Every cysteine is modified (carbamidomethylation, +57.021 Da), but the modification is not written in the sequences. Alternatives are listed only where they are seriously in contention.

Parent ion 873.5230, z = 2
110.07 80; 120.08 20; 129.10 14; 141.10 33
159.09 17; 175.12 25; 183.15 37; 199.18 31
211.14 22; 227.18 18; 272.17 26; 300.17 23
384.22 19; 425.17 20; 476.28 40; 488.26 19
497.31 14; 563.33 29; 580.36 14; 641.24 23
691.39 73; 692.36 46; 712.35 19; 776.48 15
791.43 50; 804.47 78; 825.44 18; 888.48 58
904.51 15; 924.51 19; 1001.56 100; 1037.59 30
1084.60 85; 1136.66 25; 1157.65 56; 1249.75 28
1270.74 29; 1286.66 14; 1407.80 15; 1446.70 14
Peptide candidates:
* LLGNVLVIVLSHHFGK (prob. 99%)
Formula: C83H136N22O19 | Monoisotopic mass: 1745.0352 Da | Precursor error: -2.2 ppm | Explained intensity: 27% | Bonds covered: 8 of 15 | Residues the ladder does not order: G3-V5, S11-H12, H13-K16
Matched peaks: 110.07 immonium H | 120.08 immonium F | 129.10 y1-H2O | 199.18 a2 | 227.18 b2 | 384.22 int LGNV | 488.26 y4 | 497.31 b5 | 712.35 y6 | 825.44 y7 | 924.51 y8 | 1037.59 y9 | 1136.66 y10 | 1249.75 y11
Another precursor seems to contribute: LIQHAQIPPDDSEIITNMAHLGVPIVTDSTLR (4+, m/z 874.46): 175.12 y1 | 476.28 y4 | 563.33 b5 | 691.39 b6 | 791.43 y7 | 804.47 b7 | 904.51 y8 | 1001.56 y9 | 1157.65 y11 | 1270.74 y12 | 1407.80 y13

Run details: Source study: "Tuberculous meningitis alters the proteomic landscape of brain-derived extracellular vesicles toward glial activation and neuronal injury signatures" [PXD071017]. The sample was sourced from Oryctolagus cuniculus. Sample details: material: brain-derived extracellular vesicles. Protein digestion was performed with trypsin. These spectra were measured on Orbitrap Exploris 240.